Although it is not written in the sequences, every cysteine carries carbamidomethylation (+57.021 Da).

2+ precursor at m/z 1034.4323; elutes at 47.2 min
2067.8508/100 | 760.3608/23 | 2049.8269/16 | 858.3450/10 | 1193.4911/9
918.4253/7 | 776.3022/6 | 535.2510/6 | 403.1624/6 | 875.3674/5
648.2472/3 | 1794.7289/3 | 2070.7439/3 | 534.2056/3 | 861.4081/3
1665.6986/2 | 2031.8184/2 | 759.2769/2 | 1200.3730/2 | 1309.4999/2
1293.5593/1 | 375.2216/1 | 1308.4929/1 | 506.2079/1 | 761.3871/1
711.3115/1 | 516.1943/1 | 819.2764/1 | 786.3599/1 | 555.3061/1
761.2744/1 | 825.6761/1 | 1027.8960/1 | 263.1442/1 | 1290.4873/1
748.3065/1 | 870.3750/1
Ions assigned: 2067.8508 parent+, 760.3608 y6+, 858.3450 b7-NH3+, 1193.4911 y10+, 918.4253 y8+, 776.3022 b6+, 535.2510 y4+, 403.1624 b3+, 875.3674 b7+, 648.2472 b5+, 1794.7289 y15+, 534.2056 b4+, 861.4081 y7+, 1665.6986 y14+, 759.2769 b6-NH3+, 1309.4999 b11+ isotope, 375.2216 y3+, 1308.4929 b11+, 506.2079 a4+, 516.1943 b4-H2O+, 1290.4873 b11-H2O+, 748.3065 a6+
Peptide call: CIEMNQVCDGTPQCLDK
Match probability: 0.99
Other possibilities: nothing close
Molecular formula: C81H134N24O31S4 | Error: -1.4 ppm | Bond coverage: 11 of 16

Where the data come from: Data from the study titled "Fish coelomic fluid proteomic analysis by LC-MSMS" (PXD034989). The peptides come from proteins digested with trypsin. Mass spectrometer: timsTOF Pro.